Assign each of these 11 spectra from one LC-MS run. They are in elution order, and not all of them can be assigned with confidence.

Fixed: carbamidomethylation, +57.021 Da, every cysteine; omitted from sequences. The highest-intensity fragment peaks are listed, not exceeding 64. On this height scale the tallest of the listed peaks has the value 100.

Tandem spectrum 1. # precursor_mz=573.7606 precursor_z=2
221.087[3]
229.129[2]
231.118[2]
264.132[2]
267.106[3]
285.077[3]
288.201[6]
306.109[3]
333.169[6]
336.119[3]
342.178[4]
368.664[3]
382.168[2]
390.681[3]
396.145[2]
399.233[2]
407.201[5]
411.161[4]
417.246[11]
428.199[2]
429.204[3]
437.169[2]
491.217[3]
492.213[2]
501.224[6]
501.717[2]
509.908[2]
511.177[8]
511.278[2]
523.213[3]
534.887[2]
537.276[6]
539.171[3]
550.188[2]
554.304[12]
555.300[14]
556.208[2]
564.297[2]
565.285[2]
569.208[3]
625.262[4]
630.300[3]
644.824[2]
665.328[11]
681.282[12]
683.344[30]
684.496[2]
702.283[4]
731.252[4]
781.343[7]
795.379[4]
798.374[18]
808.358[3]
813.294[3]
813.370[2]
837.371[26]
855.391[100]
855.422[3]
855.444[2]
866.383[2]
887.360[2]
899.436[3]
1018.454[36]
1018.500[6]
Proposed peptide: GAYGDEHELR (almost certain)
Theoretical neutral mass: 1145.5102 Da | Precursor mass error: -3.1 ppm | Measured neutral mass: 1145.507 Da
Peaks accounted for:
221.087[3] n/a
229.129[2] n/a
231.118[2] n/a
264.132[2] a3
267.106[3] internal EH
285.077[3] n/a
288.201[6] y2
306.109[3] n/a
333.169[6] y5-H2O(2+)
336.119[3] internal YGD
342.178[4] y5(2+)
368.664[3] n/a
382.168[2] n/a
390.681[3] y6-H2O(2+)
396.145[2] n/a
399.233[2] y3-H2O
407.201[5] n/a
411.161[4] n/a
417.246[11] y3
428.199[2] y7(2+)
429.204[3] n/a
437.169[2] n/a
491.217[3] n/a
492.213[2] n/a
501.224[6] y8-NH3(2+)
501.717[2] n/a
509.908[2] n/a
511.177[8] internal DEHE
511.278[2] n/a
523.213[3] n/a
534.887[2] n/a
537.276[6] y4-NH3
539.171[3] n/a
550.188[2] n/a
554.304[12] y4
555.300[14] n/a
556.208[2] n/a
564.297[2] n/a
565.285[2] n/a
569.208[3] n/a
625.262[4] n/a
630.300[3] n/a
644.824[2] n/a
665.328[11] y5-H2O
681.282[12] n/a
683.344[30] y5
684.496[2] n/a
702.283[4] n/a
731.252[4] n/a
781.343[7] y6-NH3
795.379[4] n/a
798.374[18] y6
808.358[3] n/a
813.294[3] n/a
813.370[2] n/a
837.371[26] y7-H2O
855.391[100] y7
855.422[3] n/a
855.444[2] n/a
866.383[2] n/a
887.360[2] n/a
899.436[3] n/a
1018.454[36] y8
1018.500[6] n/a

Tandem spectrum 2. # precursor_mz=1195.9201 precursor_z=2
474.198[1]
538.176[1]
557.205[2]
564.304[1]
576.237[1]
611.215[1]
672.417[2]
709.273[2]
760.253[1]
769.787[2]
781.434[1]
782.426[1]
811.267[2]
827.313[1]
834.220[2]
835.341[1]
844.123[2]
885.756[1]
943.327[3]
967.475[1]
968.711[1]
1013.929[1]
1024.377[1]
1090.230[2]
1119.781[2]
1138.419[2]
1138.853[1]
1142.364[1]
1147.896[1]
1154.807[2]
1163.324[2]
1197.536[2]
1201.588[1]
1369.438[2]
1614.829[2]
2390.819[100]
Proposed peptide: CPDDCSGQGVCMEGECVCDR (about even)
Measured neutral mass: 2389.826 Da
Peaks accounted for:
474.198[1] n/a
538.176[1] n/a
557.205[2] n/a
564.304[1] n/a
576.237[1] n/a
611.215[1] n/a
672.417[2] n/a
709.273[2] y5
760.253[1] n/a
769.787[2] n/a
781.434[1] n/a
782.426[1] n/a
811.267[2] n/a
827.313[1] n/a
834.220[2] n/a
835.341[1] n/a
844.123[2] n/a
885.756[1] n/a
943.327[3] y16-H2O(2+)
967.475[1] n/a
968.711[1] n/a
1013.929[1] n/a
1024.377[1] y8
1090.230[2] n/a
1119.781[2] n/a
1138.419[2] y9-NH3
1138.853[1] n/a
1142.364[1] n/a
1147.896[1] n/a
1154.807[2] n/a
1163.324[2] n/a
1197.536[2] n/a
1201.588[1] n/a
1369.438[2] n/a
1614.829[2] n/a
2390.819[100] precursor

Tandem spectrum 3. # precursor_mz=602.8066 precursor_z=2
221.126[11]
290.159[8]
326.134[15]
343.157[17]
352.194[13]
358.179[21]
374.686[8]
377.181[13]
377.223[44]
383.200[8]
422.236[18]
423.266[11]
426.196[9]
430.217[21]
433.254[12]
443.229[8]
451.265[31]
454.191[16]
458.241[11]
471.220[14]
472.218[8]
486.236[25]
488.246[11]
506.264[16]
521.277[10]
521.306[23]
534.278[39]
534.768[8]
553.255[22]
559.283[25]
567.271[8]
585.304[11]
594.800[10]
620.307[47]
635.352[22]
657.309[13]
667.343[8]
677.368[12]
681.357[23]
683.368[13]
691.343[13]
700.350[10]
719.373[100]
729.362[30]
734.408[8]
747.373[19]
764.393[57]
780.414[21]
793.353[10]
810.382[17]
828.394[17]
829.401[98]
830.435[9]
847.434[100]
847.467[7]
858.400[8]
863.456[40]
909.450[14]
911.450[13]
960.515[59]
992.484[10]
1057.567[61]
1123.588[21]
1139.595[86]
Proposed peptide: M(+15.99)PLQVNEVMK (almost certain)
Theoretical neutral mass: 1203.5992 Da | Precursor mass error: -0.4 ppm | Measured neutral mass: 1203.599 Da
Peaks accounted for:
221.126[11] n/a
290.159[8] n/a
326.134[15] n/a
343.157[17] n/a
352.194[13] n/a
358.179[21] b3
374.686[8] n/a
377.181[13] n/a
377.223[44] y3
383.200[8] n/a
422.236[18] n/a
423.266[11] n/a
426.196[9] n/a
430.217[21] n/a
433.254[12] n/a
443.229[8] n/a
451.265[31] n/a
454.191[16] n/a
458.241[11] a4
471.220[14] internal QVNE
472.218[8] n/a
486.236[25] b4
488.246[11] y4-H2O
506.264[16] y4
521.277[10] n/a
521.306[23] b5-CH4SO
534.278[39] n/a
534.768[8] n/a
553.255[22] n/a
559.283[25] n/a
567.271[8] n/a
585.304[11] b5
594.800[10] n/a
620.307[47] y5
635.352[22] b6-CH4SO
657.309[13] n/a
667.343[8] n/a
677.368[12] n/a
681.357[23] internal PLQVNE
683.368[13] n/a
691.343[13] n/a
700.350[10] n/a
719.373[100] y6
729.362[30] n/a
734.408[8] n/a
747.373[19] n/a
764.393[57] b7-CH4SO
780.414[21] n/a
793.353[10] n/a
810.382[17] b7-H2O
828.394[17] b7
829.401[98] n/a
830.435[9] n/a
847.434[100] y7
847.467[7] n/a
858.400[8] n/a
863.456[40] b8-CH4SO
909.450[14] b8-H2O
911.450[13] n/a
960.515[59] y8
992.484[10] n/a
1057.567[61] y9
1123.588[21] n/a
1139.595[86] n/a

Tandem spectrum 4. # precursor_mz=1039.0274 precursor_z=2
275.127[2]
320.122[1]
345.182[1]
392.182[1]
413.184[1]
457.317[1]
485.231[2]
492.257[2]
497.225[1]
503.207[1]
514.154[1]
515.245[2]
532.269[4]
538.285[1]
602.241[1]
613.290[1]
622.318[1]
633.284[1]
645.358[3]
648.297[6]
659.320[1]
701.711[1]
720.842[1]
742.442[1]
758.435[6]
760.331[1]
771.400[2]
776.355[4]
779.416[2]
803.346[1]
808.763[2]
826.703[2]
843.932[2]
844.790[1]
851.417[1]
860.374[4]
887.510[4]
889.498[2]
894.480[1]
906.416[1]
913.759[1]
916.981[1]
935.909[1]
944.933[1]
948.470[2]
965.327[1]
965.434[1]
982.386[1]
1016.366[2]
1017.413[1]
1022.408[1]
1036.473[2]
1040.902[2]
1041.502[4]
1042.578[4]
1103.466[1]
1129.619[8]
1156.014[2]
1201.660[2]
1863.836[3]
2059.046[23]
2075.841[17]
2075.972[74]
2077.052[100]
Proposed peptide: QYVEQQTASGVQLIQQEK (highly likely)
Theoretical neutral mass: 2076.0487 Da | Precursor mass error: -4.1 ppm | Measured neutral mass: 2076.040 Da
Peaks accounted for:
275.127[2] n/a
320.122[1] n/a
345.182[1] n/a
392.182[1] n/a
413.184[1] n/a
457.317[1] n/a
485.231[2] n/a
492.257[2] n/a
497.225[1] n/a
503.207[1] b4-NH3
514.154[1] n/a
515.245[2] y4-NH3
532.269[4] y4
538.285[1] n/a
602.241[1] n/a
613.290[1] n/a
622.318[1] n/a
633.284[1] n/a
645.358[3] y5
648.297[6] b5
659.320[1] n/a
701.711[1] n/a
720.842[1] n/a
742.442[1] n/a
758.435[6] y6
760.331[1] n/a
771.400[2] n/a
776.355[4] b6
779.416[2] y14(2+)
803.346[1] n/a
808.763[2] n/a
826.703[2] n/a
843.932[2] y15(2+)
844.790[1] n/a
851.417[1] n/a
860.374[4] b7-NH3
887.510[4] n/a
889.498[2] n/a
894.480[1] n/a
906.416[1] n/a
913.759[1] n/a
916.981[1] n/a
935.909[1] n/a
944.933[1] n/a
948.470[2] n/a
965.327[1] n/a
965.434[1] n/a
982.386[1] n/a
1016.366[2] n/a
1017.413[1] n/a
1022.408[1] n/a
1036.473[2] n/a
1040.902[2] n/a
1041.502[4] n/a
1042.578[4] y9
1103.466[1] n/a
1129.619[8] y10
1156.014[2] n/a
1201.660[2] n/a
1863.836[3] n/a
2059.046[23] n/a
2075.841[17] n/a
2075.972[74] n/a
2077.052[100] precursor

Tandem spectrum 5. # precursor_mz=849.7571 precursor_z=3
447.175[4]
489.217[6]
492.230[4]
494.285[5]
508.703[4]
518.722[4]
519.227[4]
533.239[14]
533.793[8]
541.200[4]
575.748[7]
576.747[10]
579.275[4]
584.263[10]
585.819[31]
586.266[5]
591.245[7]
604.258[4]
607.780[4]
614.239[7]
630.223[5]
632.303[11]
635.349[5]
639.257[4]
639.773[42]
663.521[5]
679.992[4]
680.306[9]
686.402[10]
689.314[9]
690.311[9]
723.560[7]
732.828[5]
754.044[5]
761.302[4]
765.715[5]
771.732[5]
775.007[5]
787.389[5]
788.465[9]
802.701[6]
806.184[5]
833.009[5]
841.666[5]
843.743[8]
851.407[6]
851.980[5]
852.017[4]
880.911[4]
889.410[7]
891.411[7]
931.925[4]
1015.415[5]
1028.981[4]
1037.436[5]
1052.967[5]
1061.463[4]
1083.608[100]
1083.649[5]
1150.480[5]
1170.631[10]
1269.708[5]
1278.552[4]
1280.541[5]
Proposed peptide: AVSQM(+15.99)VEQM(+15.99)NQVSPQATEVTLPK (highly likely)
Theoretical neutral mass: 2546.2356 Da | Precursor mass error: +5.4 ppm | Measured neutral mass: 2546.249 Da
Peaks accounted for:
447.175[4] n/a
489.217[6] n/a
492.230[4] n/a
494.285[5] n/a
508.703[4] n/a
518.722[4] n/a
519.227[4] n/a
533.239[14] b5
533.793[8] y10-NH3(2+)
541.200[4] n/a
575.748[7] n/a
576.747[10] n/a
579.275[4] n/a
584.263[10] n/a
585.819[31] y11(2+)
586.266[5] n/a
591.245[7] n/a
604.258[4] n/a
607.780[4] n/a
614.239[7] n/a
630.223[5] n/a
632.303[11] b6
635.349[5] y12(2+)
639.257[4] n/a
639.773[42] n/a
663.521[5] n/a
679.992[4] n/a
680.306[9] n/a
686.402[10] y6
689.314[9] n/a
690.311[9] n/a
723.560[7] n/a
732.828[5] n/a
754.044[5] n/a
761.302[4] n/a
765.715[5] n/a
771.732[5] n/a
775.007[5] n/a
787.389[5] n/a
788.465[9] n/a
802.701[6] n/a
806.184[5] n/a
833.009[5] n/a
841.666[5] n/a
843.743[8] precursor-H2O(3+)
851.407[6] n/a
851.980[5] n/a
852.017[4] n/a
880.911[4] n/a
889.410[7] b8
891.411[7] n/a
931.925[4] n/a
1015.415[5] n/a
1028.981[4] n/a
1037.436[5] n/a
1052.967[5] n/a
1061.463[4] n/a
1083.608[100] y10
1083.649[5] n/a
1150.480[5] b10
1170.631[10] y11
1269.708[5] y12
1278.552[4] b11
1280.541[5] n/a

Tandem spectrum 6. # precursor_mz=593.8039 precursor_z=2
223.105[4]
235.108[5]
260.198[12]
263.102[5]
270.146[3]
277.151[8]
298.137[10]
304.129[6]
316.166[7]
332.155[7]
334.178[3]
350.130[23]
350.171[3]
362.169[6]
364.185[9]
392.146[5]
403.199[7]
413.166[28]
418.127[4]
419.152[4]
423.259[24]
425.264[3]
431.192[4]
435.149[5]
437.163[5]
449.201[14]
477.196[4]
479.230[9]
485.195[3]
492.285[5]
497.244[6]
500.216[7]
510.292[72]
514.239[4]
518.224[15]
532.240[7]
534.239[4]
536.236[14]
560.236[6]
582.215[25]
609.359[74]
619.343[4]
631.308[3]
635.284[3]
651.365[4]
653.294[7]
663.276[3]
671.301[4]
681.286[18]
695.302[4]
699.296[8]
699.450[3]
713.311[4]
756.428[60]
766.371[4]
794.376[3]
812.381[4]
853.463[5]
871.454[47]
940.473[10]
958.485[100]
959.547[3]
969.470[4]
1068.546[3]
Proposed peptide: EVSDFVSYLK (almost certain)
Theoretical neutral mass: 1185.5918 Da | Precursor mass error: +1.3 ppm | Measured neutral mass: 1185.593 Da
Peaks accounted for:
223.105[4] n/a
235.108[5] internal DF-CO
260.198[12] y2
263.102[5] internal DF
270.146[3] n/a
277.151[8] n/a
298.137[10] b3-H2O
304.129[6] n/a
316.166[7] internal FVS-H2O
332.155[7] n/a
334.178[3] internal FVS
350.130[23] n/a
350.171[3] internal VSY
362.169[6] internal DFV
364.185[9] internal SYL
392.146[5] n/a
403.199[7] n/a
413.166[28] b4-H2O
418.127[4] n/a
419.152[4] n/a
423.259[24] y3
425.264[3] n/a
431.192[4] n/a
435.149[5] n/a
437.163[5] n/a
449.201[14] internal VSDF
477.196[4] n/a
479.230[9] n/a
485.195[3] n/a
492.285[5] y4-H2O
497.244[6] n/a
500.216[7] n/a
510.292[72] y4
514.239[4] n/a
518.224[15] n/a
532.240[7] n/a
534.239[4] n/a
536.236[14] n/a
560.236[6] b5-H2O
582.215[25] n/a
609.359[74] y5
619.343[4] n/a
631.308[3] n/a
635.284[3] n/a
651.365[4] n/a
653.294[7] n/a
663.276[3] n/a
671.301[4] n/a
681.286[18] n/a
695.302[4] n/a
699.296[8] n/a
699.450[3] n/a
713.311[4] n/a
756.428[60] y6
766.371[4] n/a
794.376[3] n/a
812.381[4] n/a
853.463[5] n/a
871.454[47] y7
940.473[10] y8-H2O
958.485[100] y8
959.547[3] n/a
969.470[4] n/a
1068.546[3] n/a

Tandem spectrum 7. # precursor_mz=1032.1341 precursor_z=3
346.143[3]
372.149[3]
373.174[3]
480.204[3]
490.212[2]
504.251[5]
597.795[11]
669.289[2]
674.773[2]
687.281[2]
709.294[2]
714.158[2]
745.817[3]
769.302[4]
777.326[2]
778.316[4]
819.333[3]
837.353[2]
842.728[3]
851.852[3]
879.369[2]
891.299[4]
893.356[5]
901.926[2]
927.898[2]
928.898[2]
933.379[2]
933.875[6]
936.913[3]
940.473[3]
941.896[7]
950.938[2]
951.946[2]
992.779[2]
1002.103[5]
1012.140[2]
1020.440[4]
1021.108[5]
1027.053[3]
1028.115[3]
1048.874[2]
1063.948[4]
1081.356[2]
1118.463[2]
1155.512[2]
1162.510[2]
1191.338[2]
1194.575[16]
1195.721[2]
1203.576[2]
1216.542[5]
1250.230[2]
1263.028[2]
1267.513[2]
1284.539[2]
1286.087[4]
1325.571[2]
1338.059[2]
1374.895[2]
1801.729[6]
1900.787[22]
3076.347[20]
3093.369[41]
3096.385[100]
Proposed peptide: QENYKPDNGM(+15.99)TSGDFTVPEITSYGNWK (highly likely)
Theoretical neutral mass: 3093.3662 Da | Precursor mass error: +4.6 ppm | Measured neutral mass: 3093.380 Da
Peaks accounted for:
346.143[3] n/a
372.149[3] b3
373.174[3] n/a
480.204[3] n/a
490.212[2] n/a
504.251[5] y4
597.795[11] y10(2+)
669.289[2] n/a
674.773[2] n/a
687.281[2] n/a
709.294[2] n/a
714.158[2] n/a
745.817[3] n/a
769.302[4] n/a
777.326[2] b14(2+)
778.316[4] n/a
819.333[3] n/a
837.353[2] n/a
842.728[3] n/a
851.852[3] n/a
879.369[2] n/a
891.299[4] n/a
893.356[5] n/a
901.926[2] n/a
927.898[2] n/a
928.898[2] n/a
933.379[2] n/a
933.875[6] n/a
936.913[3] n/a
940.473[3] n/a
941.896[7] b17-H2O(2+)
950.938[2] n/a
951.946[2] n/a
992.779[2] n/a
1002.103[5] n/a
1012.140[2] n/a
1020.440[4] n/a
1021.108[5] n/a
1027.053[3] n/a
1028.115[3] n/a
1048.874[2] n/a
1063.948[4] b19(2+)
1081.356[2] n/a
1118.463[2] n/a
1155.512[2] n/a
1162.510[2] b21-NH3(2+)
1191.338[2] n/a
1194.575[16] y10
1195.721[2] n/a
1203.576[2] n/a
1216.542[5] y22(2+)
1250.230[2] n/a
1263.028[2] n/a
1267.513[2] n/a
1284.539[2] n/a
1286.087[4] n/a
1325.571[2] n/a
1338.059[2] n/a
1374.895[2] n/a
1801.729[6] b16
1900.787[22] b17
3076.347[20] n/a
3093.369[41] n/a
3096.385[100] n/a

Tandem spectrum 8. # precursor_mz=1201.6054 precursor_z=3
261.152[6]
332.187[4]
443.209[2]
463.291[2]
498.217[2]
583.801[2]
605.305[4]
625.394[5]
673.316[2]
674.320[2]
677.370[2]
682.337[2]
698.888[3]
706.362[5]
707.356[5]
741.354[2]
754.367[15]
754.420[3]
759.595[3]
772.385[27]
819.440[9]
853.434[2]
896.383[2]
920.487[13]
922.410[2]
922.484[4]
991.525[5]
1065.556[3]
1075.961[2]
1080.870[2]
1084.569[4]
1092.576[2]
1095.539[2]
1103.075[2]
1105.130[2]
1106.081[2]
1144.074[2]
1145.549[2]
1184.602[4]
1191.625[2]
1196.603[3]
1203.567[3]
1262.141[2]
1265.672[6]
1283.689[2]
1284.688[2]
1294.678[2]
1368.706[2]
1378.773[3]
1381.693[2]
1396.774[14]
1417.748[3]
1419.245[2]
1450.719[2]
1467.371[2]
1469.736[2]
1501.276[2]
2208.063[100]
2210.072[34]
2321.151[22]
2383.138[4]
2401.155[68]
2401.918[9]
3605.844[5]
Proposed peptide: LDVGNNSAPTLTVLPPSSEELSSTTTATLTCLANK (highly likely)
Theoretical neutral mass: 3601.8033 Da | Precursor mass error: -2.5 ppm | Measured neutral mass: 3601.794 Da
Peaks accounted for:
261.152[6] y2
332.187[4] y3
443.209[2] n/a
463.291[2] n/a
498.217[2] internal PPSSE
583.801[2] n/a
605.305[4] y5
625.394[5] internal PTLTVL
673.316[2] n/a
674.320[2] n/a
677.370[2] n/a
682.337[2] y13-H2O(2+)
698.888[3] n/a
706.362[5] y6
707.356[5] n/a
741.354[2] n/a
754.367[15] n/a
754.420[3] n/a
759.595[3] n/a
772.385[27] n/a
819.440[9] y7
853.434[2] n/a
896.383[2] n/a
920.487[13] y8
922.410[2] n/a
922.484[4] n/a
991.525[5] y9
1065.556[3] n/a
1075.961[2] n/a
1080.870[2] n/a
1084.569[4] n/a
1092.576[2] y10
1095.539[2] y21-H2O(2+)
1103.075[2] n/a
1105.130[2] n/a
1106.081[2] n/a
1144.074[2] n/a
1145.549[2] n/a
1184.602[4] n/a
1191.625[2] n/a
1196.603[3] n/a
1203.567[3] n/a
1262.141[2] n/a
1265.672[6] n/a
1283.689[2] n/a
1284.688[2] n/a
1294.678[2] y12
1368.706[2] n/a
1378.773[3] n/a
1381.693[2] y13
1396.774[14] n/a
1417.748[3] n/a
1419.245[2] n/a
1450.719[2] y14-H2O
1467.371[2] n/a
1469.736[2] n/a
1501.276[2] n/a
2208.063[100] y21
2210.072[34] n/a
2321.151[22] y22
2383.138[4] n/a
2401.155[68] n/a
2401.918[9] n/a
3605.844[5] n/a

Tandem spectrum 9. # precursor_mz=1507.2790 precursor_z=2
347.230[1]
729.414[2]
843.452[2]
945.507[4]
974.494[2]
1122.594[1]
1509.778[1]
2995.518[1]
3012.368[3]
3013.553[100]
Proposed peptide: IFALNSGLEPVTDNINVEIMNPDGITVK (about even)
Measured neutral mass: 3012.543 Da
Peaks accounted for:
347.230[1] y3
729.414[2] y7
843.452[2] y8
945.507[4] b9
974.494[2] y9
1122.594[1] n/a
1509.778[1] n/a
2995.518[1] n/a
3012.368[3] n/a
3013.553[100] precursor

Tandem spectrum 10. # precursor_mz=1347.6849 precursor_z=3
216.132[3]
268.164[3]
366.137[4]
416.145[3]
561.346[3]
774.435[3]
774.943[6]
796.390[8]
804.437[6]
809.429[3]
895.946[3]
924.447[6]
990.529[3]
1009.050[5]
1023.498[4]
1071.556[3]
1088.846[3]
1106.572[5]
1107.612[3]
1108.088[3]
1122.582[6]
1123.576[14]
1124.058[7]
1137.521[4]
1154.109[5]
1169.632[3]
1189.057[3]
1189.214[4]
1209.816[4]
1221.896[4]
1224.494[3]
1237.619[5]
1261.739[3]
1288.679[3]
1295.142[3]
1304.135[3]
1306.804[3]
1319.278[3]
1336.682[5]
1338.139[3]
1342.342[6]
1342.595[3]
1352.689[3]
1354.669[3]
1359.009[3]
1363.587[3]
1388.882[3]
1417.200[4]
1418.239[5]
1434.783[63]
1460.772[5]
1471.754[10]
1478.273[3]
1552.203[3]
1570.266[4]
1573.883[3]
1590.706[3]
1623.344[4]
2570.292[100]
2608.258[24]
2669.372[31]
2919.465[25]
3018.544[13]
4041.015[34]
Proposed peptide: DVNPQELQVVSYVPNFAYTVDDLPGLYTVQDTLISK (highly likely)
Theoretical neutral mass: 4040.0306 Da | Precursor mass error: +0.6 ppm | Measured neutral mass: 4040.033 Da
Peaks accounted for:
216.132[3] y2-H2O
268.164[3] internal LPG
366.137[4] n/a
416.145[3] n/a
561.346[3] n/a
774.435[3] y14(2+)
774.943[6] n/a
796.390[8] b7
804.437[6] y7
809.429[3] n/a
895.946[3] n/a
924.447[6] b8
990.529[3] n/a
1009.050[5] n/a
1023.498[4] b9
1071.556[3] n/a
1088.846[3] n/a
1106.572[5] y20(2+)
1107.612[3] n/a
1108.088[3] n/a
1122.582[6] b10
1123.576[14] n/a
1124.058[7] n/a
1137.521[4] n/a
1154.109[5] n/a
1169.632[3] n/a
1189.057[3] n/a
1189.214[4] n/a
1209.816[4] n/a
1221.896[4] n/a
1224.494[3] n/a
1237.619[5] n/a
1261.739[3] n/a
1288.679[3] n/a
1295.142[3] n/a
1304.135[3] n/a
1306.804[3] n/a
1319.278[3] n/a
1336.682[5] n/a
1338.139[3] n/a
1342.342[6] n/a
1342.595[3] n/a
1352.689[3] n/a
1354.669[3] b12-H2O
1359.009[3] n/a
1363.587[3] n/a
1388.882[3] n/a
1417.200[4] n/a
1418.239[5] n/a
1434.783[63] y13
1460.772[5] n/a
1471.754[10] b13
1478.273[3] n/a
1552.203[3] n/a
1570.266[4] n/a
1573.883[3] n/a
1590.706[3] n/a
1623.344[4] y29(2+)
2570.292[100] y23
2608.258[24] n/a
2669.372[31] y24
2919.465[25] y26
3018.544[13] y27
4041.015[34] precursor

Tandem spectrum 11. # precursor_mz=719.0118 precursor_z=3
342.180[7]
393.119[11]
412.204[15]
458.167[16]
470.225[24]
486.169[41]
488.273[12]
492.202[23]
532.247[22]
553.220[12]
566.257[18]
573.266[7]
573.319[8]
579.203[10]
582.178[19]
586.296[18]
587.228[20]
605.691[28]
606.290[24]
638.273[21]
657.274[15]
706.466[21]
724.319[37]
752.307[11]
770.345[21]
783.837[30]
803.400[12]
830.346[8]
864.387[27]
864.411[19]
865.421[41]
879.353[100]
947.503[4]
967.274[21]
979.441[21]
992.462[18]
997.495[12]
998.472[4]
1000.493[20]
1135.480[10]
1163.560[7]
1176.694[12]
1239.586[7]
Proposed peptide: MPLSCYQVLAQDCTVELK (highly likely)
Theoretical neutral mass: 2154.0159 Da | Precursor mass error: -1.1 ppm | Measured neutral mass: 2154.014 Da
Peaks accounted for:
342.180[7] b3
393.119[11] n/a
412.204[15] n/a
458.167[16] n/a
470.225[24] n/a
486.169[41] n/a
488.273[12] n/a
492.202[23] n/a
532.247[22] n/a
553.220[12] n/a
566.257[18] n/a
573.266[7] n/a
573.319[8] n/a
579.203[10] n/a
582.178[19] n/a
586.296[18] n/a
587.228[20] n/a
605.691[28] n/a
606.290[24] n/a
638.273[21] n/a
657.274[15] n/a
706.466[21] n/a
724.319[37] n/a
752.307[11] b6
770.345[21] n/a
783.837[30] n/a
803.400[12] n/a
830.346[8] n/a
864.387[27] n/a
864.411[19] y7
865.421[41] n/a
879.353[100] n/a
947.503[4] n/a
967.274[21] n/a
979.441[21] b8
992.462[18] y8
997.495[12] n/a
998.472[4] n/a
1000.493[20] n/a
1135.480[10] n/a
1163.560[7] b10
1176.694[12] n/a
1239.586[7] n/a

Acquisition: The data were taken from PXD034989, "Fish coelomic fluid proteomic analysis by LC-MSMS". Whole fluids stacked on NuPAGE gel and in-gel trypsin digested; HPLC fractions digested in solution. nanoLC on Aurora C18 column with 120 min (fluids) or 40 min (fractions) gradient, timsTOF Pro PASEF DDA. Cleavage enzyme: trypsin. Instrument for these spectra: timsTOF Pro.